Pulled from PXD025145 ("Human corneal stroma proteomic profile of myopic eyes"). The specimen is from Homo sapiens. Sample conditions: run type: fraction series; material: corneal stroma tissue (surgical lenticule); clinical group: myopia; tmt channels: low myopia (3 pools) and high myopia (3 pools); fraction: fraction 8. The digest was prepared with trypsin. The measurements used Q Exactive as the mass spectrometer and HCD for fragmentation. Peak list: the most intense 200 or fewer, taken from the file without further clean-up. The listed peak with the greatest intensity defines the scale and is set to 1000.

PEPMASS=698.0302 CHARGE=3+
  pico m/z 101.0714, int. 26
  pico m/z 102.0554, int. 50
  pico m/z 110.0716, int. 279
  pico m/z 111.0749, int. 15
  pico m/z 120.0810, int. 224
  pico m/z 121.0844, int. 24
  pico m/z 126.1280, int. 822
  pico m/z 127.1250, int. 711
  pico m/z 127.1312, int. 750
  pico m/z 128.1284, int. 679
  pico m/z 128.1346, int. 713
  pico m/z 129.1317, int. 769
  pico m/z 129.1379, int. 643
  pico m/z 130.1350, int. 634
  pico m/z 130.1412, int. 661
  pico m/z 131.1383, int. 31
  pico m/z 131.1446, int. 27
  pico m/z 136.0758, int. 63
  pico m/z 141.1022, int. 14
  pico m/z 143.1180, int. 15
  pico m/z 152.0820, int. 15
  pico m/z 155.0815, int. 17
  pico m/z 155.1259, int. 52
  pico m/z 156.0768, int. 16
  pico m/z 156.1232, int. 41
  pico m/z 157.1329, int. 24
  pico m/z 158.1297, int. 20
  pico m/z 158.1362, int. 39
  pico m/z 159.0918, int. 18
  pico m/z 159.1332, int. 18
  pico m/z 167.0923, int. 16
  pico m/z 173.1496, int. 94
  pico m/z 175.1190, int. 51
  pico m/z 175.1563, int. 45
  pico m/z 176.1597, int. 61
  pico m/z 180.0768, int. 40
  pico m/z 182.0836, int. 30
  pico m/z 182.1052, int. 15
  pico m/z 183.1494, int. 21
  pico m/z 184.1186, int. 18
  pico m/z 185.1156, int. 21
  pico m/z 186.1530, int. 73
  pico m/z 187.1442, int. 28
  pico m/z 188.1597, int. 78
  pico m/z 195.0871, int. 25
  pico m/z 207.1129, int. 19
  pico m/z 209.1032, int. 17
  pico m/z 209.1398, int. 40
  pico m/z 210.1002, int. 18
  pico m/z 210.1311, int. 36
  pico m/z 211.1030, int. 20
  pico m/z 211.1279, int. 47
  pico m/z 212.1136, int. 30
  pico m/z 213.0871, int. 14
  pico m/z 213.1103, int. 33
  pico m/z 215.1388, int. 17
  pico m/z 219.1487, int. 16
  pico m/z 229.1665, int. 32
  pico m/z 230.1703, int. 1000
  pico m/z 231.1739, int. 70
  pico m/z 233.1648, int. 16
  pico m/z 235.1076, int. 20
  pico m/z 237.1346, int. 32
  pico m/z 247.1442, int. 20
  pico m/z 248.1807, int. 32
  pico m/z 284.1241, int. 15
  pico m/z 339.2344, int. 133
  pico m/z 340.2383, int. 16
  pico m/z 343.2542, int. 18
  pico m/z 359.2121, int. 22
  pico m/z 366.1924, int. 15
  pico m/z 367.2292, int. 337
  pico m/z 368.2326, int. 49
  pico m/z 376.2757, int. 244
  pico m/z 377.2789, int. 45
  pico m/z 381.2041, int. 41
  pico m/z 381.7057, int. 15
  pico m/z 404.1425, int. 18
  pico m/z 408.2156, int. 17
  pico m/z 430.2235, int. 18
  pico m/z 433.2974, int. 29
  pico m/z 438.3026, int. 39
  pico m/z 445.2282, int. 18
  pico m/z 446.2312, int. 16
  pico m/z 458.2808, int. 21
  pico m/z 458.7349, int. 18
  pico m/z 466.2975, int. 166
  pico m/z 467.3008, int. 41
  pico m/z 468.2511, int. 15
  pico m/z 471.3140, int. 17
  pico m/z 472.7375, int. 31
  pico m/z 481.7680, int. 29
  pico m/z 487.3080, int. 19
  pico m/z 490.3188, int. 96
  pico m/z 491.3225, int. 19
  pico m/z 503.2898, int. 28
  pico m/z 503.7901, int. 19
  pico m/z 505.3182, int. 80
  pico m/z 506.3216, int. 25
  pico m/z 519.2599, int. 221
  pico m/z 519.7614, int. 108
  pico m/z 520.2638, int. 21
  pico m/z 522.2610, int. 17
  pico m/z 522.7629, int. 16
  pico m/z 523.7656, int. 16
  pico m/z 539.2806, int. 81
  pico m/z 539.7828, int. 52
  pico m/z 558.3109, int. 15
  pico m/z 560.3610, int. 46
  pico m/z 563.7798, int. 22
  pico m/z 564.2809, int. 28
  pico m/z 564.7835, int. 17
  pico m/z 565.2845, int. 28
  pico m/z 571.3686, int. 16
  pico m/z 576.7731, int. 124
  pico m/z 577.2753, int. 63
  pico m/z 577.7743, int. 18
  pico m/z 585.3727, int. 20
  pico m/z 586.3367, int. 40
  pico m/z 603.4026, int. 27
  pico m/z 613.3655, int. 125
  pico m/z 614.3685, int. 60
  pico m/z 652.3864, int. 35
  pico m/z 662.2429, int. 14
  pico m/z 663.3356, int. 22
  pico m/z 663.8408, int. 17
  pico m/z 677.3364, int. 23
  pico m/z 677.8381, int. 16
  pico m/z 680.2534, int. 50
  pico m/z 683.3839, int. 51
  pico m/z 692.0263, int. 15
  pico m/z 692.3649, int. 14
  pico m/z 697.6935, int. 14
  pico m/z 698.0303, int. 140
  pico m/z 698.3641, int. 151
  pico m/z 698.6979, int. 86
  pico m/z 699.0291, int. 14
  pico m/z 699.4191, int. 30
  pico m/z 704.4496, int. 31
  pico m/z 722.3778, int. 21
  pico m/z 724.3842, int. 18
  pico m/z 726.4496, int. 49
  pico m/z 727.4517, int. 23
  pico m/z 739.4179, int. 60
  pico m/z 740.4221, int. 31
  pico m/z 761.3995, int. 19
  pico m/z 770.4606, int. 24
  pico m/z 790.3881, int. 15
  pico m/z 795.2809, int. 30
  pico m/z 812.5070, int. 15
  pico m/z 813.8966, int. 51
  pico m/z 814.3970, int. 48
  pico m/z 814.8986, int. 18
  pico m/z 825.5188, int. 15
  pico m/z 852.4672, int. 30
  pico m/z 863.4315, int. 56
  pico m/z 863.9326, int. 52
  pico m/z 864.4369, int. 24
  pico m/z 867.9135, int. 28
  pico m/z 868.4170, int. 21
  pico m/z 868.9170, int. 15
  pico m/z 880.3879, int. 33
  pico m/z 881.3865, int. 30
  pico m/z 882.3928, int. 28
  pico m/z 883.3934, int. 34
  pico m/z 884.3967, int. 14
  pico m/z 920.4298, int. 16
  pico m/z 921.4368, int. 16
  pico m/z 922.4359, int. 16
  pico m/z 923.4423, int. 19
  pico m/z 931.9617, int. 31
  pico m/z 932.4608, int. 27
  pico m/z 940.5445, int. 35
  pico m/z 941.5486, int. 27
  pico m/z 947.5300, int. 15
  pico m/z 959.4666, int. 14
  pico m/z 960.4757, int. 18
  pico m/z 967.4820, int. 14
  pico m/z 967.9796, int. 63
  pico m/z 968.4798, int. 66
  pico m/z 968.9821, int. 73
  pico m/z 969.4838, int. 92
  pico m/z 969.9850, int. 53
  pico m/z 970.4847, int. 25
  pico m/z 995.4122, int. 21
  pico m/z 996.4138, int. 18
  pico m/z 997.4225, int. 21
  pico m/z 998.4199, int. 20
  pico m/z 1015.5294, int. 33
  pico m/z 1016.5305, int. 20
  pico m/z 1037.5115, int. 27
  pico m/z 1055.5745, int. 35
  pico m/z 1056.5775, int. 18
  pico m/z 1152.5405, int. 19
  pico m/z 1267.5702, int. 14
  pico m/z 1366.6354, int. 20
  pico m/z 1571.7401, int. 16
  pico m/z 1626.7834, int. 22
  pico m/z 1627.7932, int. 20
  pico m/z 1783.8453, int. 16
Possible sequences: {"[TMT6plex]-HVFIVDDFESFEK[TMT6plex] + a sodium ion in place of a proton (+21.982 Da) (site open)": "probable"}
Protein: Collagen alpha-1(XII) chain (COL12A1, Q99715)
Protein positions: 2479-2491
Species: Homo sapiens
Peak labels:
| m/z | ion |
|---|---|
| 376.2757 | y_1 |
| 505.3182 | y_2 |
| 652.3864 | y_3 |
| 739.4179 | y_4 |
| 1037.5115 | y_6 |
| 519.2599 | y_6(2+) |
| 1152.5405 | y_7 |
| 576.7731 | y_7(2+) |
| 1267.5702 | y_8 |
| 1366.6354 | y_9 |
| 1626.7834 | y_11 |
| 813.8966 | y_11(2+) |
| 863.4315 | y_12(2+) |
| 367.2292 | b_1 |
| 184.1186 | b_1(2+) |
| 466.2975 | b_2 |
| 613.3655 | b_3 |
| 726.4496 | b_4 |
| 825.5188 | b_5 |
| 940.5445 | b_6 |
| 1055.5745 | b_7 |
| 677.3364 | b_9(2+) |
| 487.3080 | y_2-H2O |
| 339.2344 | a_1 |
| 438.3026 | a_2 |
| 585.3727 | a_3 |
| 692.0263 | prec-H2O(3+) |
| 698.0303 | prec(3+) |
| 207.1129 | int. SF-CO |
| 219.1487 | int. VF-CO |
| 235.1076 | int. SF |
| 247.1442 | int. VF |
| 102.0554 | immonium E |
| 110.0716 | immonium H |
| 120.0810 | immonium F |
| 230.1703 | cleaved tag |
| 126.1280 | tag reporter |
| 127.1250 | tag reporter |
| 127.1312 | tag reporter |
| 128.1284 | tag reporter |
| 128.1346 | tag reporter |
| 129.1317 | tag reporter |
| 129.1379 | tag reporter |
| 130.1350 | tag reporter |
| 130.1412 | tag reporter |
| 131.1383 | tag reporter |
| 131.1446 | tag reporter |
| 111.0749 | immonium H 13C |
| 121.0844 | immonium F 13C |
| 231.1739 | cleaved tag 13C |
| 340.2383 | a_1 13C |
| 368.2326 | b_1 13C |
| 377.2789 | y_1 13C |
| 467.3008 | b_2 13C |
| 506.3216 | y_2 13C |
| 519.7614 | y_6(2+) 13C |
| 520.2638 | y_6(2+) 13C2 |
| 577.2753 | y_7(2+) 13C |
| 577.7743 | y_7(2+) 13C2 |
| 614.3685 | b_3 13C |
| 677.8381 | b_9(2+) 13C |
| 692.3649 | prec-H2O(3+) 13C |
| 698.3641 | prec(3+) 13C |
| 698.6979 | prec(3+) 13C2 |
| 699.0291 | prec(3+) 13C3 |
| 727.4517 | b_4 13C |
| 740.4221 | y_4 13C |
| 814.3970 | y_11(2+) 13C |
| 814.8986 | y_11(2+) 13C2 |
| 863.9326 | y_12(2+) 13C |
| 864.4369 | y_12(2+) 13C2 |
| 941.5486 | b_6 13C |
| 1056.5775 | b_7 13C |
| 1627.7932 | y_11 13C |